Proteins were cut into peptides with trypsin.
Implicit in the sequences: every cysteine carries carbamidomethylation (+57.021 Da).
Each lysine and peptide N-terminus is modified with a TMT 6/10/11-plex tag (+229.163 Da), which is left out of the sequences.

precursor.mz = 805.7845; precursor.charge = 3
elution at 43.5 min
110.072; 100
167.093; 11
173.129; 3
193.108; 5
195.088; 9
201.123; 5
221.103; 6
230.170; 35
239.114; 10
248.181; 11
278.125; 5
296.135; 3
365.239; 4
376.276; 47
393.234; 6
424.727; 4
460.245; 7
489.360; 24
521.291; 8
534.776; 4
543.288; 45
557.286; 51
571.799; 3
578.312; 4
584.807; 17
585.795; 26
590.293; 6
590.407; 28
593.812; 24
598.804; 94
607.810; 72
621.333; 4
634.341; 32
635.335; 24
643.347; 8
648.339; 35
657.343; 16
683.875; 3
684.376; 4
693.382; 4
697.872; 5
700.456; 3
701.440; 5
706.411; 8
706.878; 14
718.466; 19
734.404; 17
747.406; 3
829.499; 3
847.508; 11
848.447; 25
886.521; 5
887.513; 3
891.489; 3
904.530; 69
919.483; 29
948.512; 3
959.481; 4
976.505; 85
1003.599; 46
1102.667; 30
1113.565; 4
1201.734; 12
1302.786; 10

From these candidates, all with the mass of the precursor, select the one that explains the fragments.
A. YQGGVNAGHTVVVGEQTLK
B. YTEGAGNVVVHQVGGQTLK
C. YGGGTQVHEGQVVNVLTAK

Selected: A, YQGGVNAGHTVVVGEQTLK.

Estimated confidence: 0.99
What each peak is: y1+ at 376.276; y2+ at 489.360; y3+ at 590.407; y4+ at 718.466; y5+ at 847.508; y6+ at 904.530; y7+ at 1003.599; y8+ at 1102.667; y9+ at 1201.734; y10+ at 1302.786; b1+ at 393.234; b2+ at 521.291; b3+ at 578.312; b4+ at 635.335; b5+ at 734.404; b6+ at 848.447; b7+ at 919.483; b8+ at 976.505; b9+ at 1113.565; b9++ at 557.286; b10++ at 607.810; b11++ at 657.343; b12++ at 706.878; y4-H2O+ at 700.456; y4-NH3+ at 701.440; y5-H2O+ at 829.499; y6-H2O+ at 886.521; b8-NH3+ at 959.481; b10-H2O++ at 598.804; b11-H2O++ at 648.339; b12-H2O++ at 697.872; b13-H2O++ at 747.406; a1+ at 365.239; a5+ at 706.411; a7+ at 891.489; a8+ at 948.512; int(GH-CO) at 167.093; int(TV-CO) at 173.129; int(GH) at 195.088; int(TV) at 201.123; int(HT-H2O) at 221.103; int(HT) at 239.114; int(GHT-H2O) at 278.125; int(GHT) at 296.135; H immonium at 110.072; whole tag at 230.170